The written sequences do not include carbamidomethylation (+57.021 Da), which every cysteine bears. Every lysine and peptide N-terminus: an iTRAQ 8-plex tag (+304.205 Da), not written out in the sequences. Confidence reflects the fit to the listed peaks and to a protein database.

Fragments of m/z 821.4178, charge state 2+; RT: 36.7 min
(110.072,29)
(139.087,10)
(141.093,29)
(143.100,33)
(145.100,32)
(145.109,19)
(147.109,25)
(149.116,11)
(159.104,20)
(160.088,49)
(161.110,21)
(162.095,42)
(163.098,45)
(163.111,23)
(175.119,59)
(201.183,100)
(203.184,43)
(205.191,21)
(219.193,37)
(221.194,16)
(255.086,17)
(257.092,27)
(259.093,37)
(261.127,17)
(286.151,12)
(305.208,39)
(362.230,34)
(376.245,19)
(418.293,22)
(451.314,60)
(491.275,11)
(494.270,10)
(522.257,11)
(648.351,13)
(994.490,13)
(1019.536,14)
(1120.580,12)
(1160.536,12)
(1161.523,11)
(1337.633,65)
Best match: GCTGSLNMTLQR
Confidence in the match: probable
Other contenders: nothing close
Calculated monoisotopic mass: 1640.8281 Da; Precursor error: -4.3 ppm; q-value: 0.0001; Organism: Homo sapiens; Neutral mass: 1640.821 Da; Order not fixed by the main ion series: G4-N7, M8-Q11
Annotation: 175.119 [y1], 648.351 [y5], 1019.536 [y9], 1120.580 [y10], 362.230 [b1], 522.257 [b2], 994.490 [b7], 286.151 [y2-NH3], 494.270 [a2]

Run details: Taxon: Homo sapiens. Conditions of this sample: material: uterosacral ligament connective tissue. The proteins had been digested by trypsin. The experiment used Q Exactive as its mass spectrometer.